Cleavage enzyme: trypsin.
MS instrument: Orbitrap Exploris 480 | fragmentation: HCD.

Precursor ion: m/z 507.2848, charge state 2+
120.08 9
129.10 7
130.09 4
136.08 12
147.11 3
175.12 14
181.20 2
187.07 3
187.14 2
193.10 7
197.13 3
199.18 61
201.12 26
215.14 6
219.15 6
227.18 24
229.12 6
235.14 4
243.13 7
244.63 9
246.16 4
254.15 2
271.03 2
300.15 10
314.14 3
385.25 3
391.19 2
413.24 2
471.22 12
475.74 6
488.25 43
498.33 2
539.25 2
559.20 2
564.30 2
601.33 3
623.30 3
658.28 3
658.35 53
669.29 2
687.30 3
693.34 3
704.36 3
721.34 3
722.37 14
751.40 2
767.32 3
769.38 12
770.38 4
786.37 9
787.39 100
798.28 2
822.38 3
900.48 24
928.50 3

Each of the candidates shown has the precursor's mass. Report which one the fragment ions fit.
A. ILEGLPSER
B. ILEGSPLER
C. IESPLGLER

A, i.e. ILEGLPSER. Count of matched b and y ions: 10 for A, 7 for B and 3 for C.

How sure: 99%
Interpreted peaks: 175.12 (y1) | 187.07 (internal-EG) | 199.18 (a2) | 215.14 (internal-LE-CO) | 227.18 (b2) | 243.13 (internal-LE) | 244.63 (y4(2+)) | 300.15 (internal-LEG) | 314.14 (internal-PSE) | 385.25 (a4) | 391.19 (y3) | 413.24 (b4) | 471.22 (y4-NH3) | 488.25 (y4) | 601.33 (y5) | 658.35 (y6) | 769.38 (y7-H2O) | 787.39 (y7) | 900.48 (y8)